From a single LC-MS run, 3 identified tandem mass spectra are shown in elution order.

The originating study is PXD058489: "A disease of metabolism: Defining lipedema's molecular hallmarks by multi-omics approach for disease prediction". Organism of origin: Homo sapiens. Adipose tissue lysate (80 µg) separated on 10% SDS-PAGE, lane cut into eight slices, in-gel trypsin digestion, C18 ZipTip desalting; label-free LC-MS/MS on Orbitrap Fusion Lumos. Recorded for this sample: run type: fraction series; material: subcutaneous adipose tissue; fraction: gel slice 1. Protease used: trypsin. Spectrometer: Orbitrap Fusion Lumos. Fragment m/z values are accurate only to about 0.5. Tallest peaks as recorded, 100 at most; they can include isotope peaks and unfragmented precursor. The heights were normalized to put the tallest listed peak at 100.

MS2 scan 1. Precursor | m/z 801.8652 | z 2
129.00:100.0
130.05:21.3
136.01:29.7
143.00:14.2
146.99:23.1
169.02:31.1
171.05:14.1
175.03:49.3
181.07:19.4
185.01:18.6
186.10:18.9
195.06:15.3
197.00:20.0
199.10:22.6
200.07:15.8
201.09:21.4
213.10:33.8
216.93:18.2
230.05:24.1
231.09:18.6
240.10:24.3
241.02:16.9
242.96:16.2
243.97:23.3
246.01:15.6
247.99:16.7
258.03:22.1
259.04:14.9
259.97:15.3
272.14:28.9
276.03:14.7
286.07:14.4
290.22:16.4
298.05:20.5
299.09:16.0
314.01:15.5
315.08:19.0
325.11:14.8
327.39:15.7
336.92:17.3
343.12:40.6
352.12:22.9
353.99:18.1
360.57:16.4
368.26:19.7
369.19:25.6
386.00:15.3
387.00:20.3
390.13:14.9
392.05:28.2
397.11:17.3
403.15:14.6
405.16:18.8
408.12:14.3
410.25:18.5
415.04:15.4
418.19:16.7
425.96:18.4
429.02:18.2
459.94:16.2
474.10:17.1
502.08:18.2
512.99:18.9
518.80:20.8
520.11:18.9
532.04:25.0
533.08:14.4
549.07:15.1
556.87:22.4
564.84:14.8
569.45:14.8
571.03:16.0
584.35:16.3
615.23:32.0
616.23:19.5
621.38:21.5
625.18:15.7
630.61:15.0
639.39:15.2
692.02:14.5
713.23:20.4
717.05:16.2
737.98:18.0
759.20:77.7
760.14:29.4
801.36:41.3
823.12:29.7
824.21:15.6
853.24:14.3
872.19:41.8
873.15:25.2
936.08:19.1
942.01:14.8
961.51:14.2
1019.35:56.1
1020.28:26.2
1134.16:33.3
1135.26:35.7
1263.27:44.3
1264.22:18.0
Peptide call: KFEDFLGSM(+15.99)ENNR
Reliability: 90%
Bond coverage: 8 of 12
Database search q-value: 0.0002
Taxon: Homo sapiens
Marked peaks: 175.03 [y1]; 823.12 [y7]; 532.04 [y4]; 258.03 [b2-H2O]; 387.00 [b3-H2O]; 936.08 [y8]; 520.11 [b4]; 405.16 [b3]; 502.08 [b4-H2O]; 247.99 [a2]; 824.21 [y7 isotope]; 386.00 [y3-NH3]; 276.03 [b2]; 403.15 [y3]

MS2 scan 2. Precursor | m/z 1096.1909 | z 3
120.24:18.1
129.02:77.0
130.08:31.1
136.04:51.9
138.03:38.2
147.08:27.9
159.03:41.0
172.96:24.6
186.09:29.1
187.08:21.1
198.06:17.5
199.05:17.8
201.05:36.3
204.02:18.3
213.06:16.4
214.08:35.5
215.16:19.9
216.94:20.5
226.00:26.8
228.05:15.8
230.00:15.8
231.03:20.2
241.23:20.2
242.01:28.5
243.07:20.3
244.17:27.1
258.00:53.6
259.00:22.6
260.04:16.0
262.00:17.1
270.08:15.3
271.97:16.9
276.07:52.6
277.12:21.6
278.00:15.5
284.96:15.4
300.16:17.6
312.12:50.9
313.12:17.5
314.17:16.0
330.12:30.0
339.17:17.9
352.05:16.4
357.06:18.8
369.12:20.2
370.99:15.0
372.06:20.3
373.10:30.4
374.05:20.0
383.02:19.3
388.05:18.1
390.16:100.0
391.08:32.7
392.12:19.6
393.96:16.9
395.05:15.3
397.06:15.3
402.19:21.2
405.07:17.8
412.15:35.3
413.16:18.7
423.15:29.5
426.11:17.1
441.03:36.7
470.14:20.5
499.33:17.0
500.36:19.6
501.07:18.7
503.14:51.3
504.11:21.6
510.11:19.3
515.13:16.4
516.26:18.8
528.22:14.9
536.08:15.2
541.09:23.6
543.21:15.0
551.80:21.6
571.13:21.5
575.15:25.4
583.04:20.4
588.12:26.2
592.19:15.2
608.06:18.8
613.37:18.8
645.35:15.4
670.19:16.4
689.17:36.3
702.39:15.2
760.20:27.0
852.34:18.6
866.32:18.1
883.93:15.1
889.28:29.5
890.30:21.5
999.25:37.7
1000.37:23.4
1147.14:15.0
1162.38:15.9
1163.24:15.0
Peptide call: GLKLEESLEYLQFM(+15.99)QNAEEEEAWINEK
Reliability: 99%
Bond coverage: 13 of 26
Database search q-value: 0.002
Taxon: Homo sapiens
Marked peaks: 390.16 [y3]; 129.02 [y1-H2O]; 276.07 [y2]; 136.04 [Y immonium]; 503.14 [y4]; 159.03 [W immonium]; 999.25 [b9]; 689.17 [y5]; 412.15 [b4]; 391.08 [y3 isotope]; 889.28 [y7]; 147.08 [y1]; 760.20 [y6]; 541.09 [b5]; 1000.37 [b9 isotope]; 504.11 [y4 isotope]; 890.30 [y7 isotope]; 500.36 [b9++]; 852.34 [b8-H2O]; 670.19 [b6]; 1162.38 [b10]; 702.39 [b12++]

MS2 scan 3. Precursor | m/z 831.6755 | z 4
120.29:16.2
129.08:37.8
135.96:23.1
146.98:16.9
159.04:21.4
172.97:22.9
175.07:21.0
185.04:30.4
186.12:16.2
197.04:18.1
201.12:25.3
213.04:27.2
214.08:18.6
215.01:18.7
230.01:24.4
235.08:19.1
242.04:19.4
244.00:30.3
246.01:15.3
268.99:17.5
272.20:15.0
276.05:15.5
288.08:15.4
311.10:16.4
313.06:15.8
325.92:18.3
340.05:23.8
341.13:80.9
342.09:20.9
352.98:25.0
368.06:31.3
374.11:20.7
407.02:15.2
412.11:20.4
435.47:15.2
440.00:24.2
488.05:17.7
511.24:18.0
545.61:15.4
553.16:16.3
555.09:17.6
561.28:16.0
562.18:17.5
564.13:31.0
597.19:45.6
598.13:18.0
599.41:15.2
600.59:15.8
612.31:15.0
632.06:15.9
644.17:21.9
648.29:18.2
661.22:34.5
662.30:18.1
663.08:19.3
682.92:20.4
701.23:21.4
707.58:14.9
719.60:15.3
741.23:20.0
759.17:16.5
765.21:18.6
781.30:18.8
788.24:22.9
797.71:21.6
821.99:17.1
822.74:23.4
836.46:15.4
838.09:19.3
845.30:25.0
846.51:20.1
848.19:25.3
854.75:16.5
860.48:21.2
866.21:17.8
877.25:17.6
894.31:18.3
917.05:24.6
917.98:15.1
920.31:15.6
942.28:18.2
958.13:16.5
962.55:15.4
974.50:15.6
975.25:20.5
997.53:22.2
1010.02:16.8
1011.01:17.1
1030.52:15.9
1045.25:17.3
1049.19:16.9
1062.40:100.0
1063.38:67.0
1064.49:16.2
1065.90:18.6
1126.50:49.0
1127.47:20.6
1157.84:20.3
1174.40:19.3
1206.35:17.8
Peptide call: GAGTVFDAFPDQVAIQLNDTHPALAIPELM(+15.99)R
Reliability: 99%
Bond coverage: 10 of 30
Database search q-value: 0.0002
Taxon: Homo sapiens
Marked peaks: 1126.50 [y10]; 129.08 [b2]; 661.22 [y5]; 368.06 [b5-H2O]; 564.13 [y4]; 845.30 [y7]; 701.23 [b8-H2O]; 175.07 [y1]; 1127.47 [y10 isotope]; 648.29 [b7]; 662.30 [y5 isotope]; 1206.35 [b12]; 268.99 [b4-H2O]; 1010.02 [y18++]; 974.50 [y17++]